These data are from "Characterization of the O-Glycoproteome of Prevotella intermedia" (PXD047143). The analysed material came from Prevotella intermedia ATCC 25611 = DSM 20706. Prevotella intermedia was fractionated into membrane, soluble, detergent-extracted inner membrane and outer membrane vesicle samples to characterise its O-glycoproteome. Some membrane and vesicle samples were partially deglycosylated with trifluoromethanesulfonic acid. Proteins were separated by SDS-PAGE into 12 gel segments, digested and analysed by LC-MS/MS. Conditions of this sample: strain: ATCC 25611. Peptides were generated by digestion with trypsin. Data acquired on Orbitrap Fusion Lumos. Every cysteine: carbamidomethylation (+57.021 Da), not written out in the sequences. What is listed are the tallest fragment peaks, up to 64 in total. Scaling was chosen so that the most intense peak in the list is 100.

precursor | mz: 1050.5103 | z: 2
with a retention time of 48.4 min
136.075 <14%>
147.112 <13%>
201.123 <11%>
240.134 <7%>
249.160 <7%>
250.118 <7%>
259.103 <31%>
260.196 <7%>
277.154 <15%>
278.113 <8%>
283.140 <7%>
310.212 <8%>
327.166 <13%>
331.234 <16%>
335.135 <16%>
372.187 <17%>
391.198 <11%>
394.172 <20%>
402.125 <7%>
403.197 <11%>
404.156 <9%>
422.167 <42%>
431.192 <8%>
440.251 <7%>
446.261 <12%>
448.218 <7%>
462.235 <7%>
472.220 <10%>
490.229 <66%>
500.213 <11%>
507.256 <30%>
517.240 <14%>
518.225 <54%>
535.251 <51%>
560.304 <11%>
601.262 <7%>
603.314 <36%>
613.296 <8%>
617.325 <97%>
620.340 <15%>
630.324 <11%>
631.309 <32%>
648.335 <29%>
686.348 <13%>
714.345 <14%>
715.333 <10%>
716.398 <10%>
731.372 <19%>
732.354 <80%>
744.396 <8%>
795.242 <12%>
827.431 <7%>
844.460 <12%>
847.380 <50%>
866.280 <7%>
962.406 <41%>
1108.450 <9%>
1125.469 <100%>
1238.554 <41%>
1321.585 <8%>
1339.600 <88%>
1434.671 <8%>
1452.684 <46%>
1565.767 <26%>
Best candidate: ISGNYLLTIYDDDGNDAIK (confident, 99%)
PTMs: none
Calculated monoisotopic mass: 2099.0059 Da
Precursor error: +0.1 ppm
Backbone bonds with an ion: 16 of 18
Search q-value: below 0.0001
Order not fixed by the main ion series: I1-S2, G3-N4
Interpreted peaks:
136.075 <14%> immonium Y
147.112 <13%> y1
201.123 <11%> b2
240.134 <7%> b3-H2O
249.160 <7%> internal YL-CO
250.118 <7%> internal NY-CO
259.103 <31%> internal SGN
260.196 <7%> y2
277.154 <15%> internal YL
278.113 <8%> internal NY
283.140 <7%> ?
310.212 <8%> ?
327.166 <13%> ?
331.234 <16%> y3
335.135 <16%> internal GNY
372.187 <17%> b4
391.198 <11%> internal NYL
394.172 <20%> ?
402.125 <7%> internal DDGN
403.197 <11%> ?
404.156 <9%> ?
422.167 <42%> internal SGNY
431.192 <8%> ?
440.251 <7%> ?
446.261 <12%> y4
448.218 <7%> internal GNYL
462.235 <7%> ?
472.220 <10%> ?
490.229 <66%> ?
500.213 <11%> ?
507.256 <30%> a5
517.240 <14%> b5-H2O
518.225 <54%> b5-NH3
535.251 <51%> b5
560.304 <11%> y5
601.262 <7%> ?
603.314 <36%> ?
613.296 <8%> ?
617.325 <97%> y6
620.340 <15%> a6
630.324 <11%> b6-H2O
631.309 <32%> b6-NH3
648.335 <29%> b6
686.348 <13%> ?
714.345 <14%> y7-H2O
715.333 <10%> y7-NH3
716.398 <10%> ?
731.372 <19%> ?
732.354 <80%> y7
744.396 <8%> b7-NH3
795.242 <12%> ?
827.431 <7%> ?
844.460 <12%> b8-H2O
847.380 <50%> y8
866.280 <7%> ?
962.406 <41%> y9
1108.450 <9%> y10-NH3
1125.469 <100%> y10
1238.554 <41%> y11
1321.585 <8%> y12-H2O
1339.600 <88%> y12
1434.671 <8%> y13-H2O
1452.684 <46%> y13
1565.767 <26%> y14